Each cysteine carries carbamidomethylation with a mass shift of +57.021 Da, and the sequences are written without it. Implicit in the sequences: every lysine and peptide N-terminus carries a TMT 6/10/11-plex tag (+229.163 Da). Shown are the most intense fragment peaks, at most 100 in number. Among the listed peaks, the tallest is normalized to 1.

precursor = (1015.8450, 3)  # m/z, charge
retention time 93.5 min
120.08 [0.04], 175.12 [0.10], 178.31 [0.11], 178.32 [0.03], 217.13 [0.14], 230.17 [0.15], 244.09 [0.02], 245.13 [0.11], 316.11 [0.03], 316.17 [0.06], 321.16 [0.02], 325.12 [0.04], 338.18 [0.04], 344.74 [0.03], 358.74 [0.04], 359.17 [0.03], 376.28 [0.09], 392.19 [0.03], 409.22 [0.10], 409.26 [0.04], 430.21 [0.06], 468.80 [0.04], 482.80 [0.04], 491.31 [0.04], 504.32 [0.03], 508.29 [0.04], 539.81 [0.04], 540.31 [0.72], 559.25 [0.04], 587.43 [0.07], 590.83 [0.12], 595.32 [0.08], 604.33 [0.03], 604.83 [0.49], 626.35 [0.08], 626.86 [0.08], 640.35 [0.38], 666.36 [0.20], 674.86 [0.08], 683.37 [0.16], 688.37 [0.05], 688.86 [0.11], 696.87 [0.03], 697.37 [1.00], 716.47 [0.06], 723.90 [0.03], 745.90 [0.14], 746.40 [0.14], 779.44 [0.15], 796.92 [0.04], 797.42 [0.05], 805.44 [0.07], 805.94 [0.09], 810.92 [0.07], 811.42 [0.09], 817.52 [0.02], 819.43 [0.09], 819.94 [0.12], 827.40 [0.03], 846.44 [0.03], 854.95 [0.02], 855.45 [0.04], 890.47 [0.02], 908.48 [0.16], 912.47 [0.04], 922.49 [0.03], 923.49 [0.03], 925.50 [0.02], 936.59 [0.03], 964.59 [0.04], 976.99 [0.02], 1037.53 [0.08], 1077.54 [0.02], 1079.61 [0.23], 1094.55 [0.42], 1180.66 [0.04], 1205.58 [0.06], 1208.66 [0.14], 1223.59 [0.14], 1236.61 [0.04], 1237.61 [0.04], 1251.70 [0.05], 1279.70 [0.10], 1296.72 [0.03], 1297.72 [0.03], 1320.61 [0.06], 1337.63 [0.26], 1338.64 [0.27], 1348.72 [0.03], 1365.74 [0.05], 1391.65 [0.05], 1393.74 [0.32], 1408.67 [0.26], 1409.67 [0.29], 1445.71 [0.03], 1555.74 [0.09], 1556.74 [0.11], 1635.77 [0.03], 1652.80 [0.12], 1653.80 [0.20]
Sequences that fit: {"KETFDEANPFANEGEEIASVAYR": "firm, 99%"}
Modified residues: only the fixed ones
Chemical formula: C129[13C]8H207N31[15N]2O45
Monoisotopic mass: 3044.5133 Da
Cleavages seen: 22 of 22
Precursor neutral mass: 3044.513 Da
Order taken from the database: none
What each peak is:
m/z 120.08: immonium F
m/z 175.12: y1
m/z 217.13: int(PF-CO)
m/z 230.17: tag ion
m/z 244.09: int(NE)
m/z 245.13: int(PF)
m/z 316.11: int(DEA)
m/z 316.17: int(PFA)
m/z 321.16: y2-NH3
m/z 338.18: y2
m/z 358.74: b2 2+
m/z 359.17: int(NPF)
m/z 392.19: y3-NH3
m/z 409.22: y3
m/z 409.26: b3 2+
m/z 430.21: int(ANPF)
m/z 482.80: b4 2+
m/z 508.29: y4
m/z 540.31: b5 2+
m/z 559.25: int(PFANE)
m/z 587.43: b1
m/z 595.32: y5
m/z 604.83: b6 2+
m/z 640.35: b7 2+
m/z 666.36: y6
m/z 688.37: b8-H2O 2+
m/z 688.86: b8-NH3 2+
m/z 697.37: b8 2+
m/z 716.47: b2
m/z 745.90: b9 2+
m/z 746.40: b9 2+ isotope
m/z 779.44: y7
m/z 810.92: b10-NH3 2+
m/z 811.42: b10-NH3 2+ isotope
m/z 817.52: b3
m/z 819.43: b10 2+
m/z 819.94: b10 2+ isotope
m/z 846.44: b11-NH3 2+
m/z 854.95: b11 2+
m/z 855.45: b11 2+ isotope
m/z 890.47: y8-H2O
m/z 908.48: y8
m/z 936.59: a4
m/z 964.59: b4
m/z 1037.53: y9
m/z 1079.61: b5
m/z 1094.55: y10
m/z 1180.66: a6
m/z 1205.58: y11-H2O
m/z 1208.66: b6
m/z 1223.59: y11
m/z 1251.70: a7
m/z 1279.70: b7
m/z 1320.61: y12-NH3
m/z 1337.63: y12
m/z 1338.64: y12 isotope
m/z 1365.74: a8
m/z 1391.65: y13-NH3
m/z 1393.74: b8
m/z 1408.67: y13
m/z 1409.67: y13 isotope
m/z 1555.74: y14
m/z 1556.74: y14 isotope
m/z 1635.77: y15-NH3
m/z 1652.80: y15
m/z 1653.80: y15 isotope

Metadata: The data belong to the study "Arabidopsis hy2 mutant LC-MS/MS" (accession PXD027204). The sample was prepared from Arabidopsis thaliana. Recorded for this sample: strain: Col-4; material: seedlings; genotype: wild type; medium: half-strength Murashige and Skoog, 1% sucrose, agar; fraction: 5. The digest was prepared with trypsin. The instrument was Orbitrap Fusion Lumos, and the fragmentation method was HCD.